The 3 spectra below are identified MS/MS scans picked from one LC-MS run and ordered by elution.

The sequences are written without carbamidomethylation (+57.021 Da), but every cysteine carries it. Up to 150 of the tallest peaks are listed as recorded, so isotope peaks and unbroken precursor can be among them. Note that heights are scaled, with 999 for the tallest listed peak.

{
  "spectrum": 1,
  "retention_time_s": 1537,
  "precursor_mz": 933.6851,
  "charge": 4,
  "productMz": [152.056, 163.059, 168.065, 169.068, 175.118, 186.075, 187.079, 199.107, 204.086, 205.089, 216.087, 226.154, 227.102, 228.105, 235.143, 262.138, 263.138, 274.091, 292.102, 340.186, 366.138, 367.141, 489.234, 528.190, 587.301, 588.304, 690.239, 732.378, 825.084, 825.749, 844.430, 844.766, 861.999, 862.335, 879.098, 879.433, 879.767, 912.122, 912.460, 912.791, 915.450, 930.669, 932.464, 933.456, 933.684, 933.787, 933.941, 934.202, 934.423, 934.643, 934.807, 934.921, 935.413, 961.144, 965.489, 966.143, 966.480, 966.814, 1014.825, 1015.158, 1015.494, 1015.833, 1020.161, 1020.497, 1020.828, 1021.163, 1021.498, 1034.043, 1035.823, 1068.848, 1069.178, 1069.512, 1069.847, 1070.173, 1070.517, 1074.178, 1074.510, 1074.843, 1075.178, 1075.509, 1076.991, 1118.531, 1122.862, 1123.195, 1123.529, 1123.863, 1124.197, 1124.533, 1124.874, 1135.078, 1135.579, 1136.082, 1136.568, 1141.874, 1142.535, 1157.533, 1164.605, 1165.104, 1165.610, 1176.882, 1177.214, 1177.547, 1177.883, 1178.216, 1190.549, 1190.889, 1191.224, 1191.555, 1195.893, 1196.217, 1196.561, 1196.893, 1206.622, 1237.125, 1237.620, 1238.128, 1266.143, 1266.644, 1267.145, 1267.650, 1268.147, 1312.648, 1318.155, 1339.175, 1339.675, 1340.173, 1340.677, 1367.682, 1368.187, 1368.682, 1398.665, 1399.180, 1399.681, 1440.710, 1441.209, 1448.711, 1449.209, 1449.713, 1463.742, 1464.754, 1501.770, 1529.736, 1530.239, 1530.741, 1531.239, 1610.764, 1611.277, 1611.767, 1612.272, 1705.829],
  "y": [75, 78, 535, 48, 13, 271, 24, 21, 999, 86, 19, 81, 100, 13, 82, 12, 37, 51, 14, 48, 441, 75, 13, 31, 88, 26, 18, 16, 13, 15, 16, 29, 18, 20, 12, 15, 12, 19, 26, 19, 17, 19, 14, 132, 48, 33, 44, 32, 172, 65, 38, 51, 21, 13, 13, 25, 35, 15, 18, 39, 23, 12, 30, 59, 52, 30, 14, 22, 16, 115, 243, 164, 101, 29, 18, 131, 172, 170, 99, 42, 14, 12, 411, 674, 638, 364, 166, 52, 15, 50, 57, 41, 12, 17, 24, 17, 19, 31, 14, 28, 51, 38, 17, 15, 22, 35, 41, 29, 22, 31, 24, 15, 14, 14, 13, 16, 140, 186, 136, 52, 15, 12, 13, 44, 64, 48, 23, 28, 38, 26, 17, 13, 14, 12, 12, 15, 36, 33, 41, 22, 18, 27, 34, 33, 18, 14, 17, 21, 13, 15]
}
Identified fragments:
m/z 204.086: ox HexNAc
m/z 168.065: ox HexNAc-2H2O
m/z 366.138: ox HexHexNAc
m/z 186.075: ox HexNAc-H2O
m/z 1266.644: Y1^2 iso1
m/z 1074.510: Y5^3 iso1
m/z 1074.843: Y5^3 iso2
m/z 1266.143: Y1^2
m/z 1267.145: Y1^2 iso2
m/z 1074.178: Y5^3
m/z 227.102: int. PE
m/z 1075.178: Y5^3 iso3
m/z 587.301: y5
m/z 205.089: ox HexNAc iso1
m/z 235.143: a2
m/z 226.154: int. PK
m/z 367.141: ox HexHexNAc iso1
m/z 1339.675: Y1+Fuc^2 iso1
m/z 1020.497: Y4^3 iso1
m/z 1020.828: Y4^3 iso2
m/z 1267.650: Y1^2 iso3
m/z 169.068: ox HexNAc-2H2O iso1
m/z 1340.173: Y1+Fuc^2 iso2
m/z 340.186: int. PEL
m/z 933.684: p^4
m/z 933.941: p^4 iso1
m/z 1339.175: Y1+Fuc^2
m/z 1368.187: Y2^2 iso1
m/z 263.138: b2
m/z 1449.209: Y3^2 iso1
m/z 966.480: Y3^3 iso1
m/z 1530.239: Y4^2 iso1
m/z 1530.741: Y4^2 iso2
m/z 1449.713: Y3^2 iso2
m/z 528.190: ox Hex2HexNAc
m/z 1165.104: Y0^2 iso1
m/z 1020.161: Y4^3
m/z 1021.163: Y4^3 iso3
m/z 844.766: Y1^3 iso1
m/z 1367.682: Y2^2
m/z 1529.736: Y4^2
m/z 912.460: Y2^3 iso1
m/z 588.304: y5 iso1
m/z 1368.682: Y2^2 iso2
m/z 966.143: Y3^3
m/z 187.079: ox HexNAc-H2O iso1
m/z 1340.677: Y1+Fuc^2 iso3
m/z 1034.043: b19^2
m/z 199.107: int. PE-CO
m/z 1611.767: Y5^2 iso2
m/z 1164.605: Y0^2
m/z 912.122: Y2^3
m/z 912.791: Y2^3 iso2
m/z 1501.770: y14
m/z 1531.239: Y4^2 iso3
m/z 1611.277: Y5^2 iso1
m/z 844.430: Y1^3
m/z 1448.711: Y3^2
m/z 966.814: Y3^3 iso2
m/z 1610.764: Y5^2
m/z 1165.610: Y0^2 iso2
m/z 1612.272: Y5^2 iso3
m/z 489.234: b4
m/z 228.105: int. PE iso1
m/z 1441.209: Y2+Fuc^2 iso1
m/z 262.138: y2
m/z 1440.710: Y2+Fuc^2
Top candidate: VYPELPKPSISSNNSKPVEDK, glycosylated (about 1404 Da of glycan, composition uncertain)
Est. probability: 90%

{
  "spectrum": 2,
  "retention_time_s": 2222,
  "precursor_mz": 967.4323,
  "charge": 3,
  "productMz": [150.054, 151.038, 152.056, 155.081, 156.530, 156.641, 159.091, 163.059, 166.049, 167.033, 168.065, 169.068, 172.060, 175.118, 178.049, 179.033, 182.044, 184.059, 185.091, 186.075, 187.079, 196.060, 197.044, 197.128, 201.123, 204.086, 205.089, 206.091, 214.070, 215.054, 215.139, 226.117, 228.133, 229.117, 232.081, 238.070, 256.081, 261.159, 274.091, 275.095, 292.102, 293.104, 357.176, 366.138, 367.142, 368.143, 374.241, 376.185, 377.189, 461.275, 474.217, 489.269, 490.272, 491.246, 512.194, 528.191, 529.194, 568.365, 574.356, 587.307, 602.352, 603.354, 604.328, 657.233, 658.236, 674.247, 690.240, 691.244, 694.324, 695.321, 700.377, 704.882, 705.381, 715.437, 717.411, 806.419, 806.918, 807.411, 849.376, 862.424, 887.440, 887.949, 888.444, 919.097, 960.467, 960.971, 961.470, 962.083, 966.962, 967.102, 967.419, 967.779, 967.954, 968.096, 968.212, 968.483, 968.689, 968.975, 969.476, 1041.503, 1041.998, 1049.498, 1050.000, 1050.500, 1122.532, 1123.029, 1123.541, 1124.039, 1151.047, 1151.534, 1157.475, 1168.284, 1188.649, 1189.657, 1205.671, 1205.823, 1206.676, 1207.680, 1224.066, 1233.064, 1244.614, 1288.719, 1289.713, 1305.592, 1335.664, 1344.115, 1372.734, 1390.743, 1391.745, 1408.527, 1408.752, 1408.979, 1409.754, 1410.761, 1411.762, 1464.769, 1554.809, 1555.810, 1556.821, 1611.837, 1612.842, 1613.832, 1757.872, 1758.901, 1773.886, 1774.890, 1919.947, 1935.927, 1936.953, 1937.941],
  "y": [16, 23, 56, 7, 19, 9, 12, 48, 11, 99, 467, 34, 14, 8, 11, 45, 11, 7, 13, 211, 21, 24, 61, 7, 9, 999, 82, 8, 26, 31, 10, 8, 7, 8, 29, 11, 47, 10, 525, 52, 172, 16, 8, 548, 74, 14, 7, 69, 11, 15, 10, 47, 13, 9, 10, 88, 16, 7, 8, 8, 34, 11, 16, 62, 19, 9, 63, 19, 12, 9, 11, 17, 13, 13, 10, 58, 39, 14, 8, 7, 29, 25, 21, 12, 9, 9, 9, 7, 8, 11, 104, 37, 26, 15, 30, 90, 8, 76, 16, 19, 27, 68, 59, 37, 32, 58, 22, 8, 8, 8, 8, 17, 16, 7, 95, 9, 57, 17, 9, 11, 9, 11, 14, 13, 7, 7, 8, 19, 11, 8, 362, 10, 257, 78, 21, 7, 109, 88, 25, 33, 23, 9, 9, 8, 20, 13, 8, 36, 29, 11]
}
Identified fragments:
m/z 204.086: ox HexNAc
m/z 366.138: ox HexHexNAc
m/z 274.091: ox NeuAc-H2O
m/z 168.065: ox HexNAc-2H2O
m/z 1408.752: Y1
m/z 1409.754: Y1 iso1
m/z 186.075: ox HexNAc-H2O
m/z 292.102: ox NeuAc
m/z 1554.809: Y1+Fuc
m/z 1205.671: Y0
m/z 1555.810: Y1+Fuc iso1
m/z 528.191: ox Hex2HexNAc
m/z 205.089: ox HexNAc iso1
m/z 1410.761: Y1 iso2
m/z 367.142: ox HexHexNAc iso1
m/z 376.185: b3
m/z 1049.498: Y5^2
m/z 657.233: ox HexHexNAcNeuAc
m/z 1050.000: Y5^2 iso1
m/z 806.419: Y2^2
m/z 1206.676: Y0 iso1
m/z 275.095: ox NeuAc-H2O iso1
m/z 489.269: b4
m/z 806.918: Y2^2 iso1
m/z 1050.500: Y5^2 iso2
m/z 1935.927: Y4
m/z 602.352: b5
m/z 169.068: ox HexNAc-2H2O iso1
m/z 1611.837: Y2
m/z 887.440: Y3^2
m/z 1556.821: Y1+Fuc iso2
m/z 887.949: Y3^2 iso1
m/z 1612.842: Y2 iso1
m/z 888.444: Y3^2 iso2
m/z 187.079: ox HexNAc-H2O iso1
m/z 1411.762: Y1 iso3
m/z 1773.886: Y3
m/z 658.236: ox HexHexNAcNeuAc iso1
m/z 704.882: Y1^2
m/z 1207.680: Y0 iso2
m/z 293.104: ox NeuAc iso1
m/z 604.328: y5
m/z 529.194: ox Hex2HexNAc iso1
m/z 461.275: a4
m/z 368.143: ox HexHexNAc iso2
m/z 715.437: b6
m/z 705.381: Y1^2 iso1
m/z 1774.890: Y3 iso1
m/z 490.272: b4 iso1
m/z 603.354: b5 iso1
m/z 377.189: b3 iso1
m/z 717.411: y6
m/z 261.159: int. FI
m/z 1613.832: Y2 iso2
m/z 206.091: ox HexNAc iso2
m/z 574.356: a5
m/z 357.176: int. LNE
m/z 228.133: int. LN
m/z 374.241: int. FII
Top candidate: LDFIILN[Glycan:HexNAc3Hex4Fuc1NeuAc1]ETK
Est. probability: 90%
Formula: C121H198N16O64
Matched intensity: 75%
Residues whose order the peaks leave open: L1-F3, N7-K10

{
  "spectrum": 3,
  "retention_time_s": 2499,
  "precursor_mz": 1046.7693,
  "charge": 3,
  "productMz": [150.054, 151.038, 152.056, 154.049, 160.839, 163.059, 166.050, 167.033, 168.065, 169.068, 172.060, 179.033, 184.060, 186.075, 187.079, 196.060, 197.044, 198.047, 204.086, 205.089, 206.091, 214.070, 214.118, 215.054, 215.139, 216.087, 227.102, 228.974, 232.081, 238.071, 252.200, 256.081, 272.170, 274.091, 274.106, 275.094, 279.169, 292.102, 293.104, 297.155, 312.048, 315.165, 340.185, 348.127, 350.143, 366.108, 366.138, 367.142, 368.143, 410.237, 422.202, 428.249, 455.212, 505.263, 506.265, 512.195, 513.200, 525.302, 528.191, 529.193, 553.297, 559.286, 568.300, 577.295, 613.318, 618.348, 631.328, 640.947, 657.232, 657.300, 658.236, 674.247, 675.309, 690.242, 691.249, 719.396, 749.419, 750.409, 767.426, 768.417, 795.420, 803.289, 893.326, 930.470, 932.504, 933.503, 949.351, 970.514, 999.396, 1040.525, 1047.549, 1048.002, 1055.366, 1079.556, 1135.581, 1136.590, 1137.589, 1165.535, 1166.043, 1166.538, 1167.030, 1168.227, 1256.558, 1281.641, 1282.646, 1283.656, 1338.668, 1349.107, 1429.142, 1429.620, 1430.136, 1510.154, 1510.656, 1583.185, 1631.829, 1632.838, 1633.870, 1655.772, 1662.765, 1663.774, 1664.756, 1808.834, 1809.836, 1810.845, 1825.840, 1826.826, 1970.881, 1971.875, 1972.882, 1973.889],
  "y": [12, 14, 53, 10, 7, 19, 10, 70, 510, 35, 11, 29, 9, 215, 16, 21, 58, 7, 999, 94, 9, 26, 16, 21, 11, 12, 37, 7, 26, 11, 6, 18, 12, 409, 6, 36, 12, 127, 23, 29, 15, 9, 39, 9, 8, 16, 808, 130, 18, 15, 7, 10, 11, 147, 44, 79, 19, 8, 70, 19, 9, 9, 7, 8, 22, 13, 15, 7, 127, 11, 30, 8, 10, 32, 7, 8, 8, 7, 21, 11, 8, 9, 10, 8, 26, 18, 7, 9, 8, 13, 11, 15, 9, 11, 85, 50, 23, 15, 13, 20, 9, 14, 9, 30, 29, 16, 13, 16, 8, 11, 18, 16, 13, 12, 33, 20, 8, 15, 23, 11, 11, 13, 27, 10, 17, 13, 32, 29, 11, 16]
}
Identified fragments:
m/z 204.086: ox HexNAc
m/z 366.138: ox HexHexNAc
m/z 168.065: ox HexNAc-2H2O
m/z 274.091: ox NeuAc-H2O
m/z 186.075: ox HexNAc-H2O
m/z 505.263: y4
m/z 367.142: ox HexHexNAc iso1
m/z 292.102: ox NeuAc
m/z 657.232: ox HexHexNAcNeuAc
m/z 205.089: ox HexNAc iso1
m/z 1135.581: Y1
m/z 512.195: ox HexHexNAcFuc
m/z 528.191: ox Hex2HexNAc
m/z 1136.590: Y1 iso1
m/z 506.265: y4 iso1
m/z 340.185: int. LPE
m/z 227.102: int. PE
m/z 275.094: ox NeuAc-H2O iso1
m/z 169.068: ox HexNAc-2H2O iso1
m/z 658.236: ox HexHexNAcNeuAc iso1
m/z 1281.641: Y1+Fuc
m/z 1282.646: Y1+Fuc iso1
m/z 297.155: b3-H2O
m/z 932.504: Y0
m/z 1662.765: Y4
m/z 1137.589: Y1 iso2
m/z 293.104: ox NeuAc iso1
m/z 767.426: b7
m/z 513.200: ox HexHexNAcFuc iso1
m/z 529.193: ox Hex2HexNAc iso1
m/z 933.503: Y0 iso1
m/z 368.143: ox HexHexNAc iso2
m/z 1283.656: Y1+Fuc iso2
m/z 214.118: b2
m/z 187.079: ox HexNAc-H2O iso1
m/z 410.237: b4-H2O
m/z 1338.668: Y2
m/z 618.348: y5
m/z 279.169: y2
m/z 215.139: int. TL
m/z 1663.774: Y4 iso1
m/z 206.091: ox HexNAc iso2
Top candidate: NVTLPEIF carrying about 2206 Da of N-glycan of unsettled composition
Est. probability: 90%

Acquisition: Protein cleavage by trypsin. Fragment ions were generated by HCD.